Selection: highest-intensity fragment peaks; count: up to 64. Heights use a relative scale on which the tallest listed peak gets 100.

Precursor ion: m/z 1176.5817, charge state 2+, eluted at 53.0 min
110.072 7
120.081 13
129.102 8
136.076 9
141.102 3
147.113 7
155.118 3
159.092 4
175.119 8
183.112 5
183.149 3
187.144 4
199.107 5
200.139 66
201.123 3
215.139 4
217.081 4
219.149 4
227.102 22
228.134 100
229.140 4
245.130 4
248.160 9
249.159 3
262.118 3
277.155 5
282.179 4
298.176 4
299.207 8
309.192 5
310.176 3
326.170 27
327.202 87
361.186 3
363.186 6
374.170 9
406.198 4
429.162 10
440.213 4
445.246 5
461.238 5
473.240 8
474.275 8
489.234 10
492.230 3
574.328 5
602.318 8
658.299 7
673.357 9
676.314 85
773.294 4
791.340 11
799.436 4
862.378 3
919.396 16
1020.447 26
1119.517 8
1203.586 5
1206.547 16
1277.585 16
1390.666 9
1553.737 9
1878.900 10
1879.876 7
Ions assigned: y1 +K = 147.113; y2 +T = 248.160; y3 +D = 363.186; y4 +E = 492.230; y6 +PS = 676.314; y7 +D = 791.340; y8 +A = 862.378; y9 +G = 919.396; y10 +T = 1020.447; y11 +V = 1119.517; y12 +S = 1206.547; y13 +A = 1277.585; y14 +L = 1390.666; y15 +Y = 1553.737; y18 +PEV = 1878.900; b2 +NI = 228.134; b3 +V = 327.202; b4 +F = 474.275; b7 +PEV = 799.436; y1-H2O = 129.102; y6-H2O = 658.299; b3-H2O = 309.192; b3-NH3 = 310.176; a2 = 200.139; a3 = 299.207; int VT-H2O = 183.112; int PE-CO = 199.107; int VT = 201.123; int SE = 217.081; int PE = 227.102; int FP = 245.130; int YL-CO = 249.159; int YL = 277.155; int PEV = 326.170; int FPE = 374.170; int DPSE = 429.162; int VFPE = 473.240; int PEVY = 489.234; int PEVYL = 602.318; int PEVYLA = 673.357; immonium F = 120.081; immonium Y = 136.076
Peptide matches:
1. NIVFPEVYLASVTGADPSEDTK (near certain, 99%)
PTMs: none; Theoretical neutral mass: 2351.1533 Da; Backbone bonds with an ion: 17 of 21; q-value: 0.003; Precursor neutral mass: 2351.149 Da

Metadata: Sampled organism(s): Prorocentrum donghaiense. The sample: material: cells (field phytoplankton); setting: coastal sea, dinoflagellate bloom area; extract: tryptic peptides, high-pH reversed-phase fraction. The digest was prepared with trypsin. Acquisition details: instrument Q Exactive HF, fragmentation HCD.